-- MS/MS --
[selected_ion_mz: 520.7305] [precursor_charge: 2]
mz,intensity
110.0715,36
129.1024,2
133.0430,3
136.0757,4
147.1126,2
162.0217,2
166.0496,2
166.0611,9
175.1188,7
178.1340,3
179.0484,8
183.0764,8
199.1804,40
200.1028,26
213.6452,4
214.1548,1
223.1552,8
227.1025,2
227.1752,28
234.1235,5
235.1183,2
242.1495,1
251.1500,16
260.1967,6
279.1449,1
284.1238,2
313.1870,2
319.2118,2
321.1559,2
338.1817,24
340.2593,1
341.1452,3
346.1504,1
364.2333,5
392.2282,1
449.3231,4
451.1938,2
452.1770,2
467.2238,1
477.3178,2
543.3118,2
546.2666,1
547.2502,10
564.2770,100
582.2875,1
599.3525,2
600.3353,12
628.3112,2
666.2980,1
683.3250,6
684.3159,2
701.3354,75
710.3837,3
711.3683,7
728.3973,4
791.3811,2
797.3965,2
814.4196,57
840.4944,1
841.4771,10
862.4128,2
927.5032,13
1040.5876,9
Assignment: KPLEC(cam)YAC(cam) (doubtful)
Precursor neutral mass: 1039.446 Da
Assignments: y_1 (179.05); imm(Y) (136.08); imm(C(cam)) (133.04); b_5 (628.31); b_6 (791.38); b_7 (862.41)

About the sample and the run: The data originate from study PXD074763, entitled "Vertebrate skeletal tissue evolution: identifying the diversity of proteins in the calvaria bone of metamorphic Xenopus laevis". The biological material was derived from Xenopus laevis. Stage NF60 calvaria cleaned with collagenase/trypsin and dried, chondroitinase-treated, then extracted sequentially with 4 M guanidine (E1) and 0.5 M EDTA (E2). SP3 cleanup and trypsin digestion, reversed-phase nanoLC on UltiMate 3000 with Q Exactive HF-X, HCD. Conditions of this sample: material: calvaria bone (frontoparietal); time: stage NF60 (metamorphic tadpole). Proteolysis was carried out with trypsin. Which instrument? Q Exactive HF-X. Charge deconvolution was applied to those fragments whose charge was readable.